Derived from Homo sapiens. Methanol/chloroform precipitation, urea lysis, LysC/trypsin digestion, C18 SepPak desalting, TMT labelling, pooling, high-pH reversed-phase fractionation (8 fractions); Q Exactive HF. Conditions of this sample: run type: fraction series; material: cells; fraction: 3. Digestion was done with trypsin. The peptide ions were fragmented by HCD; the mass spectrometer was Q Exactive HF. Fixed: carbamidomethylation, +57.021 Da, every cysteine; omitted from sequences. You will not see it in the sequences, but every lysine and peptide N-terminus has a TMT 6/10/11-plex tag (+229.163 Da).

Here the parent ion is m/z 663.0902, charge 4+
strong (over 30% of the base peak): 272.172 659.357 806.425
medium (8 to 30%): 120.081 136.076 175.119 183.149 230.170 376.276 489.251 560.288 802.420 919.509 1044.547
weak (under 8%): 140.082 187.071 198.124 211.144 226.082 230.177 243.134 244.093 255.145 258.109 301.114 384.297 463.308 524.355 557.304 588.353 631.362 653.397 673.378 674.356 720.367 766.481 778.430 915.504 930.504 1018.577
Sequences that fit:
1) SGDAVFLVNEGAGSGEPLYGLDPR (prob. 90%)
Elemental formula: C114[13C]4H182N29[15N]O39
Monoisotopic mass: 2648.3285 Da
Precursor error: +1.2 ppm
Explained intensity: 81%
Backbone bonds with an ion: 11 of 23
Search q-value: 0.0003
From protein: 4-hydroxyphenylpyruvate dioxygenase-like protein (HPDL, Q96IR7)
Species: Homo sapiens
Neutral mass: 2648.332 Da
Stretches of unproven order: S1-D3, N9-E16, P17-L18, G20-D22
Fragment ions: 272.17 y2, 659.36 b5, 806.43 b6, 120.08 Imm-F, 560.29 b4, 175.12 y1, 489.25 b3, 919.51 b7, 136.08 Imm-Y, 183.15 internal PL-CO, 230.17 intact tag, 631.36 a5, 255.15 y2-NH3, 244.09 internal NE, 258.11 internal EGA, 930.50 y8, 211.14 internal PL, 778.43 a6, 720.37 y6, 1018.58 b8, 557.30 y5, 301.11 internal NEG, 187.07 internal DA, 226.08 internal NE-H2O